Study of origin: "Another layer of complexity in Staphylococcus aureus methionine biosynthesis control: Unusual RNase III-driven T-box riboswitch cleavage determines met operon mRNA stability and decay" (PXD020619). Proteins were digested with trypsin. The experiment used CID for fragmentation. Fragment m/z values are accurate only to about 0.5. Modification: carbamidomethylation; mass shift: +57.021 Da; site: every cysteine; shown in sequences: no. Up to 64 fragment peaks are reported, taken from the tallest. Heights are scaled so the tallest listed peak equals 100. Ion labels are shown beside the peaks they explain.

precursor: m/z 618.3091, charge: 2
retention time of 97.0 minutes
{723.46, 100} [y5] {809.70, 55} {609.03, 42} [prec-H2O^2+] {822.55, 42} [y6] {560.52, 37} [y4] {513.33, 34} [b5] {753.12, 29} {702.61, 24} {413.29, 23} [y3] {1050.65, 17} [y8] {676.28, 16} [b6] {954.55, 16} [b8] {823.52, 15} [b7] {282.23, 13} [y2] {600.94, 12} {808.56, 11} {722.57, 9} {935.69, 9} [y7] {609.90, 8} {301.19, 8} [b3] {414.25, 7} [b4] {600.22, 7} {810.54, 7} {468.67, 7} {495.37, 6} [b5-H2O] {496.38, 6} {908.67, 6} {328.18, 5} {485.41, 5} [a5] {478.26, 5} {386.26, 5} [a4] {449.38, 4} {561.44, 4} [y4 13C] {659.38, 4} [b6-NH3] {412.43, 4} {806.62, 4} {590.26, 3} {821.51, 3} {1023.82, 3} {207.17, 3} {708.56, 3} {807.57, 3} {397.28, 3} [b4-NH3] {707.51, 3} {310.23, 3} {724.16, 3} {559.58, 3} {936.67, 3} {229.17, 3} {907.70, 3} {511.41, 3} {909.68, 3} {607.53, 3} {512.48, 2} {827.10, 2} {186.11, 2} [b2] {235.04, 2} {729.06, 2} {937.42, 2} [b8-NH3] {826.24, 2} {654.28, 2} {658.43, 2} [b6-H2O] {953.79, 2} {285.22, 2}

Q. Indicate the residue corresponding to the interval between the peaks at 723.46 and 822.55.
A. Difference 99.09, in line with valine (V) (residue mass 99.07).

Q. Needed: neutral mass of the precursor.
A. The neutral mass is 1234.604 Da, from (m/z − 1.00728) × 2.

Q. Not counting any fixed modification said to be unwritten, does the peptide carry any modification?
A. Yes, it carries a heavy SILAC label on R10.

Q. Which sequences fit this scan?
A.
1. GQDLVYFMPR(+10.01) (high, 99%)

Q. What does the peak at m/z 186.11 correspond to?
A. m/z: 186.11 | Ion: b2 | Description: the first 2 residues (GQ), charge 1+

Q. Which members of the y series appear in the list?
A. y2, y3, y4, y5, y6, y7 and y8.

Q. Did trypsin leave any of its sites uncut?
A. Missed sites: 0.